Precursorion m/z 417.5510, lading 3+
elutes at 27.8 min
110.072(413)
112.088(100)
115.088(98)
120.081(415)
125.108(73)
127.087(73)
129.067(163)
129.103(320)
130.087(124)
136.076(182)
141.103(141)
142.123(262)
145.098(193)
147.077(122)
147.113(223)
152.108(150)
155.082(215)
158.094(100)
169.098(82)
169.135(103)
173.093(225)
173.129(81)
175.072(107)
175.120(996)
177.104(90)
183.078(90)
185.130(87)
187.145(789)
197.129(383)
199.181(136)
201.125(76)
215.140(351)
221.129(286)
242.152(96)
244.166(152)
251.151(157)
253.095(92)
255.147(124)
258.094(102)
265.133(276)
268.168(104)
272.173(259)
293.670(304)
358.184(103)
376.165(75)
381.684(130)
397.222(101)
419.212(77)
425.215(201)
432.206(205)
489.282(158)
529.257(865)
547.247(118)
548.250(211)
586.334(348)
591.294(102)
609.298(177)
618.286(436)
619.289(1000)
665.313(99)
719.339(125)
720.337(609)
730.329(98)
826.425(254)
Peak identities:
y1	175.12
y4	529.26
imm(H)	110.07
y4²⁺	265.13
y2	272.17
y7	826.43
y3	432.21
b4	425.22
b6	609.30
y2-NH3	255.15
a2	147.08
b2	175.07
b6-H2O	591.29
a4	397.22
y1-NH3	158.09
imm(R-NH3)	112.09
Proposed peptides:
* SSLHPSIPC(cam)PR	firm
Modifications: carbamidomethylation on C9 | Monoisotopic mass: 1249.6237 Da | Mass error: +5.9 ppm | Matched intensity: 31% | Cleavages seen: 7 of 10 | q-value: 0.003 | Taxon: Homo sapiens | Measured neutral mass: 1249.631 Da

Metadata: In terms of species, the sample is from Homo sapiens. Digest: trypsin. The mass spectrometer used was Q Exactive, with HCD as the fragmentation method.